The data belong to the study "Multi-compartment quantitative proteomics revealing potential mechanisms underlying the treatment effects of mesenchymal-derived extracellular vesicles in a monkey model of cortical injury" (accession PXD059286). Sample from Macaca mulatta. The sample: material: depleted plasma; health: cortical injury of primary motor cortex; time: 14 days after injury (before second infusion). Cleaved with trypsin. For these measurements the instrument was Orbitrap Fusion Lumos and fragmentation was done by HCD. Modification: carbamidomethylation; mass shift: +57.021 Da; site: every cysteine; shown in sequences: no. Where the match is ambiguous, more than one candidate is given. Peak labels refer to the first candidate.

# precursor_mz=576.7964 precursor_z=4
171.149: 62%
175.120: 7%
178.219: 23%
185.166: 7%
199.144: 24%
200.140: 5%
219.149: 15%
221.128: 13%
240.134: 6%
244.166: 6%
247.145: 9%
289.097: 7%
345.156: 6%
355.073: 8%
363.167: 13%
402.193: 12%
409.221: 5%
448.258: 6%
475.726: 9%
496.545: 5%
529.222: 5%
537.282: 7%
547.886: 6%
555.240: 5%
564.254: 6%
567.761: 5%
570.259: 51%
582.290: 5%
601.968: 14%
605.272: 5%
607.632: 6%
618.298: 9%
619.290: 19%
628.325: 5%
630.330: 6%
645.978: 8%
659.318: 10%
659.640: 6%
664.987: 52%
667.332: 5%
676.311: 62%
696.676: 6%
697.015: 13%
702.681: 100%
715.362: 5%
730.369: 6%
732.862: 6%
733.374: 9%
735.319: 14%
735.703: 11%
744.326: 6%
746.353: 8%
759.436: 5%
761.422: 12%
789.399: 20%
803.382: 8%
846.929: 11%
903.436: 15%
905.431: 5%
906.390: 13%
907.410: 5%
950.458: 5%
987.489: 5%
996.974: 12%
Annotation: y1 175.120, y3 409.221, y4 537.282, y6 803.382, y6^2+ 402.193, y7 950.458, y7^2+ 475.726, y11^2+ 732.862, y12^2+ 789.399, y13^2+ 846.929, y14^3+ 607.632, y15^3+ 645.978, y16^2+ 996.974, y16^3+ 664.987, y17^3+ 702.681, y18^3+ 735.703, b2 199.144, a2 171.149
ID: VVLGDQDLKKEEFHEQSFR, 99%
PTMs: none
Formula: C102H158N28O33
Intensity explained: 43%
Cleavages seen: 13 of 18
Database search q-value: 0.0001
Residues whose order the peaks leave open: K9-E12, H14-E15, S17-F18
Looks chimeric with: FTNIGPDTMR, 2+, precursor 576.28. Ions: b3 363.167, y5 619.290, y6 676.311, y8 903.436